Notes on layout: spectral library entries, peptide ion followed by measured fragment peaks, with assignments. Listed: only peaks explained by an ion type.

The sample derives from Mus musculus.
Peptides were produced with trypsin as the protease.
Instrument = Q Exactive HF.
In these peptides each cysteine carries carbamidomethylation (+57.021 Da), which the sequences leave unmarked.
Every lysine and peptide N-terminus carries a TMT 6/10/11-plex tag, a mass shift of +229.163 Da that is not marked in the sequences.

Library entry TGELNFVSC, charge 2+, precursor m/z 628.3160
	{120.081, 69} (immonium F)
	{133.043, 18} (immonium C(cam))
	{179.049, 87} (y(1)+)
	{230.170, 100} (whole tag)
	{266.081, 37} (y(2)+)
	{303.222, 4} (a(1)+)
	{331.218, 14} (b(1)+)
	{489.286, 10} (a(3)+)
	{517.282, 58} (b(3)+)
	{602.371, 5} (a(4)+)
	{630.367, 29} (b(4)+)
	{716.413, 20} (a(5)+)
	{744.409, 96} (b(5)+)
	{863.482, 31} (a(6)+)
	{891.477, 14} (b(6)+)
Confidence: 99%

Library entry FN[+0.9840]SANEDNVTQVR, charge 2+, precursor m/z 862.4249
	{120.081, 3} (immonium F)
	{158.092, 8} (y(1)-NH3+)
	{175.119, 26} (y(1)+)
	{214.119, 5} (NV internal)
	{230.113, 7} (TQ internal)
	{230.170, 100} (whole tag)
	{244.093, 3} (NE internal)
	{257.161, 7} (y(2)-NH3+)
	{274.187, 6} (y(2)+)
	{349.244, 18} (a(1)+)
	{377.238, 24} (b(1)+)
	{402.245, 3} (y(3)+)
	{492.265, 78} (b(2)+)
	{579.297, 9} (b(3)+)
	{602.362, 2} (y(5)+)
	{650.335, 5} (b(4)+)
	{699.378, 5} (y(6)-NH3+)
	{716.404, 39} (y(6)+)
	{764.378, 7} (b(5)+)
	{831.430, 5} (y(7)+)
	{1008.446, 10} (b(7)+)
	{1122.489, 12} (b(8)+)
	{1232.586, 31} (y(11)+)
	{1347.610, 6} (y(12)+)
Confidence: 99%